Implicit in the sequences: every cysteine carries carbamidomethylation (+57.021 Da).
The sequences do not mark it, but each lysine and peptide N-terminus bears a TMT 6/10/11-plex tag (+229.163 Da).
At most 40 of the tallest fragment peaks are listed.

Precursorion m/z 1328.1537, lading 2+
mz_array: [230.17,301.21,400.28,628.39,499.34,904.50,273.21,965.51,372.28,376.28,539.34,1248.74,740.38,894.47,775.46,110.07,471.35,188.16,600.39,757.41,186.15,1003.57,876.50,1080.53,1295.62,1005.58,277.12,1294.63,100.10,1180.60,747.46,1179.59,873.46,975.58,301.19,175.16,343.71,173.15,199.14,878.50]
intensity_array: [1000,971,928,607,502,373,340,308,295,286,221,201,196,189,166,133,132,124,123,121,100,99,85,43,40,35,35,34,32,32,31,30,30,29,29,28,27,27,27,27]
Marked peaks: 376.28 is y1 | 539.34 is y2 | 757.41 is y3 | 894.47 is y4 | 965.51 is y5 | 1080.53 is y6 | 1179.59 is y7 | 1294.63 is y8 | 301.21 is b1 | 400.28 is b2 | 499.34 is b3 | 628.39 is b4 | 775.46 is b5 | 904.50 is b6 | 1003.57 is b7 | 740.38 is y3-NH3 | 273.21 is a1 | 372.28 is a2 | 471.35 is a3 | 600.39 is a4 | 747.46 is a5 | 876.50 is a6 | 975.58 is a7 | 199.14 is int(VV) | 277.12 is int(EF) | 110.07 is immonium H | 230.17 is cleaved tag | 1180.60 is y7 13C | 1295.62 is y8 13C
Match: AVVEFEVNEDDVDAHW(diox)YK (prob. 90%)
Mods: dioxidation on W16; Mass error: +0.8 ppm; Matched intensity: 92%; Bond coverage: 15 of 17; Stretches of unproven order: N8-D10

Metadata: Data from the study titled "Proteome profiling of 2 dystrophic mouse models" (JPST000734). Taxonomy: Mus musculus. Recorded for this sample: strain: C57BL/6 background; material: tibialis anterior muscle; health: mixed: healthy and Duchenne muscular dystrophy models; multiplexed genotypes: wild type, mdx, mdx52 (3 mice each); fraction: IEF fraction 21. Enzymatic digestion was performed using trypsin. Fragment spectra were generated by HCD and measured on Q Exactive.